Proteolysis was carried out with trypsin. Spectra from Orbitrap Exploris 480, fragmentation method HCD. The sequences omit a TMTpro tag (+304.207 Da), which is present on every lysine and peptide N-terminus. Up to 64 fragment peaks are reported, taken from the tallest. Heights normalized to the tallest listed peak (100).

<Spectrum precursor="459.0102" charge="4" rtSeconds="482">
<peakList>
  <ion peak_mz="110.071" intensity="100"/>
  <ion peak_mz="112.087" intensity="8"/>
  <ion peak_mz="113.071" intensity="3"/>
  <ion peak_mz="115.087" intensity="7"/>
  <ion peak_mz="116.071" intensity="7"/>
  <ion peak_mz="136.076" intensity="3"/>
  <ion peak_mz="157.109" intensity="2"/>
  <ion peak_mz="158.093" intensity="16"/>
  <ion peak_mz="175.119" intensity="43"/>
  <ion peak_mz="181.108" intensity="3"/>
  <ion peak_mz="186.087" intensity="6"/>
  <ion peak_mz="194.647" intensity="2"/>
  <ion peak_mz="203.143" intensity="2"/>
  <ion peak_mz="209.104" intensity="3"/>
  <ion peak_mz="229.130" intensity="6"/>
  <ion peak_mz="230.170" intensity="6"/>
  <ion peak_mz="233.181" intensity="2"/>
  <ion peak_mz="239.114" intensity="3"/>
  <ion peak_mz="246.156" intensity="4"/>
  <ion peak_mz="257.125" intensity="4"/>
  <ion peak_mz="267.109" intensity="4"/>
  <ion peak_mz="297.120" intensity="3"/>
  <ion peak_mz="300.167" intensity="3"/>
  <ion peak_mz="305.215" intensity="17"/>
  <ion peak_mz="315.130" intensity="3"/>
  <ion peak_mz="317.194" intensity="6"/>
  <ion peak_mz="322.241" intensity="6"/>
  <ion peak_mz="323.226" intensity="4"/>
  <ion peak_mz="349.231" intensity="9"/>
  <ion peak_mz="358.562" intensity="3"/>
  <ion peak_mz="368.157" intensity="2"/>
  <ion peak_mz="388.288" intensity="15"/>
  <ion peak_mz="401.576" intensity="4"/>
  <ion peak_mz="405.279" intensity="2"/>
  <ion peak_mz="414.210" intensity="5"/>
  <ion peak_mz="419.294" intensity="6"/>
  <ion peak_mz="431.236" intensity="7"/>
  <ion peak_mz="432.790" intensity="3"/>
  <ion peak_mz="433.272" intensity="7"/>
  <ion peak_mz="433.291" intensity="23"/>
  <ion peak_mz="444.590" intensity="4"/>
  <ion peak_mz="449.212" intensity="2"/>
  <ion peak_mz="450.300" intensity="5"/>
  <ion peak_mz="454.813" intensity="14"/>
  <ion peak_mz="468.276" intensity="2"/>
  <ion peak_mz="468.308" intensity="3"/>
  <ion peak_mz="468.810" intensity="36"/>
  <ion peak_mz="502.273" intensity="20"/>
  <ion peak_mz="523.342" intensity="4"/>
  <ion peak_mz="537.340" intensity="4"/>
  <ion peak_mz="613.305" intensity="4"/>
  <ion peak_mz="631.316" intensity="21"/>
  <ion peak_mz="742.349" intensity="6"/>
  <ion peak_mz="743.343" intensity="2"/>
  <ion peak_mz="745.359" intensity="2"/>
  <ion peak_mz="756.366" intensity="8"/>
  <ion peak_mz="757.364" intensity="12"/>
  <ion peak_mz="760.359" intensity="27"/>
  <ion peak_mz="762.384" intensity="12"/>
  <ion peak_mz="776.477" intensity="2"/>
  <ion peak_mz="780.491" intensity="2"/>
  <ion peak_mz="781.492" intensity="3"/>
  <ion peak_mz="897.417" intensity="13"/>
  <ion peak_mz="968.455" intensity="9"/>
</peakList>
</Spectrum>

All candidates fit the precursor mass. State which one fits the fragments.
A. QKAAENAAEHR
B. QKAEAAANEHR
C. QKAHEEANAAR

C, i.e. QKAHEEANAAR.

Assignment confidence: 0.99
Peak annotations: H immonium = 110.071 | R-NH3 immonium = 112.087 | y1-H2O = 157.109 | y1-NH3 = 158.093 | y1 = 175.119 | AH-CO internal = 181.108 | AN internal = 186.087 | AH internal = 209.104 | y2-NH3 = 229.130 | HE-CO internal = 239.114 | y2 = 246.156 | ANA internal = 257.125 | HE internal = 267.109 | EAN-H2O internal = 297.120 | y3-NH3 = 300.167 | whole tag = 305.215 | EAN internal = 315.130 | y3 = 317.194 | b4³⁺ = 358.562 | b5³⁺ = 401.576 | a1 = 405.279 | y4-NH3 = 414.210 | y4 = 431.236 | b1 = 433.272 | b2²⁺ = 433.291 | b6³⁺ = 444.590 | y8²⁺ = 449.212 | b3²⁺ = 468.810 | y5 = 502.273 | b4²⁺ = 537.340 | y6-H2O = 613.305 | y6 = 631.316 | y7-H2O = 742.349 | y7 = 760.359 | y8 = 897.417 | y9 = 968.455